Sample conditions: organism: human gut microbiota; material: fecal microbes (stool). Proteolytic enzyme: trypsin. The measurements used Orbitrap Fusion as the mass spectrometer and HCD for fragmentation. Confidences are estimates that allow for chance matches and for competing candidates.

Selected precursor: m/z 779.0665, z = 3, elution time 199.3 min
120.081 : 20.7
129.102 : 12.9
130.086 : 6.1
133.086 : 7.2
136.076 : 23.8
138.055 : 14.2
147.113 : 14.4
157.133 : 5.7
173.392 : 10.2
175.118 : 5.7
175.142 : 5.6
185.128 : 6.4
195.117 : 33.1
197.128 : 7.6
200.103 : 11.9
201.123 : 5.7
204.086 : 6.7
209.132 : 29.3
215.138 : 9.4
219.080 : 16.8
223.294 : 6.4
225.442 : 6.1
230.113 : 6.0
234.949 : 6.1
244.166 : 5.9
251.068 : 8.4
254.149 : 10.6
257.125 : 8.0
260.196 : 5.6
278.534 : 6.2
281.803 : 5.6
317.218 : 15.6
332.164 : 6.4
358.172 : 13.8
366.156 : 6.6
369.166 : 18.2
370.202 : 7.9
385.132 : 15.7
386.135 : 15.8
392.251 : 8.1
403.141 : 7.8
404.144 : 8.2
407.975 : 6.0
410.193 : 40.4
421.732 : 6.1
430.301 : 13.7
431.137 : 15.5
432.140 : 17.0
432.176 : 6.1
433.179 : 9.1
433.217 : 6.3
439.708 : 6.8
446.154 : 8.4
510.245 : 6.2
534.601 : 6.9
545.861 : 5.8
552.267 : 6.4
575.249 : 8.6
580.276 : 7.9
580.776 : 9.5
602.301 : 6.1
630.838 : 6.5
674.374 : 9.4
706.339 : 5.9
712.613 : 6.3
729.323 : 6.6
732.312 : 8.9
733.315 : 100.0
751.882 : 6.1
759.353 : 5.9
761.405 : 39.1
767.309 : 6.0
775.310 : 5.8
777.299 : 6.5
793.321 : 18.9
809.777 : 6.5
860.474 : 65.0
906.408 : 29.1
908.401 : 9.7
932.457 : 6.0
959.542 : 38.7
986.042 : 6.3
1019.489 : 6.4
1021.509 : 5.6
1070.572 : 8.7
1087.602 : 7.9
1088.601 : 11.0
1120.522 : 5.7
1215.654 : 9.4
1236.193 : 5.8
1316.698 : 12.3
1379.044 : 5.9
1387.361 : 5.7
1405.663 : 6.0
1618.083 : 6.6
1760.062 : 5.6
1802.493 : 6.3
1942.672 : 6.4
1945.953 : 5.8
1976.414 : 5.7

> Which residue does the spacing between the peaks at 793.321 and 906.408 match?
Delta = 113.087; match: leucine or isoleucine (L/I) (residue mass 113.084).

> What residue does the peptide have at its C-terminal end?
K, lysine.

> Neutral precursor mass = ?
That works out to 2334.178 Da: (m/z − 1.00728) × 3.

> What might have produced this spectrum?
AM[+15.9949]LQDM[+15.9949]AILTGAQVVSDELGLK
Confidence: very strong
Other contenders: none in contention

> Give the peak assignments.
147.113 (y1); 260.196 (y2); 317.218 (y3); 430.301 (y4); 674.374 (y6); 761.405 (y7); 860.474 (y8); 959.542 (y9); 1087.602 (y10); 1215.654 (y12); 1316.698 (y13); 219.080 (b2); 332.164 (b3); 575.249 (b5); 793.321 (b7); 906.408 (b8); 1019.489 (b9); 1120.522 (b10); 129.102 (y1-H2O); 130.086 (y1-NH3); 421.732 (y8-H2O^2+); 1070.572 (y10-NH3); 729.323 (b7-CH4SO); 775.310 (b7-H2O); 230.113 (internal TGA); 257.125 (internal GAQ); 358.172 (internal TGAQ)

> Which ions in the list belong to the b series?
b2, b3, b5, b7, b8, b9 and b10.

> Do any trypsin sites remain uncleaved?
No, none.